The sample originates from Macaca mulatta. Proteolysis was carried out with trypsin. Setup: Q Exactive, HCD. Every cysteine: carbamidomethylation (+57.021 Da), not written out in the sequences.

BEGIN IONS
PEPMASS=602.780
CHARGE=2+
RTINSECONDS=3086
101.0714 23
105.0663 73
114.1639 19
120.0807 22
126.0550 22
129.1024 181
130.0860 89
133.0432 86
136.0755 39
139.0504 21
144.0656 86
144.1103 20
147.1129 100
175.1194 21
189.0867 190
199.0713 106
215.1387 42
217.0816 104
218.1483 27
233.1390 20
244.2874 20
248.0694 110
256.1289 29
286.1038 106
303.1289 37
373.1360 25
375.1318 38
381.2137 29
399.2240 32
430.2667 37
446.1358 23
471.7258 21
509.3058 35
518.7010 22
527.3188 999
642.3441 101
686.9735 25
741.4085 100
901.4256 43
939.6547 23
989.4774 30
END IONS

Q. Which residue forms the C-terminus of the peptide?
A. Lysine, written K.

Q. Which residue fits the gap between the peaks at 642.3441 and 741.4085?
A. Delta = 99.0644; match: valine (V) (residue mass 99.0684).

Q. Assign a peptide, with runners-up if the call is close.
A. DTSCVDPPSVK
Est. probability: 99%

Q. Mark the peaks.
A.
mz,ion
129.1024,y1-H2O
130.0860,y1-NH3
133.0432,immonium C(cam)
147.1129,y1
189.0867,a2
199.0713,b2-H2O
217.0816,b2
248.0694,int(SC)
286.1038,b3-H2O
375.1318,int(CVD)
381.2137,int(PPSV)
430.2667,y4
446.1358,b4-H2O
509.3058,y5-H2O
527.3188,y5
642.3441,y6
741.4085,y7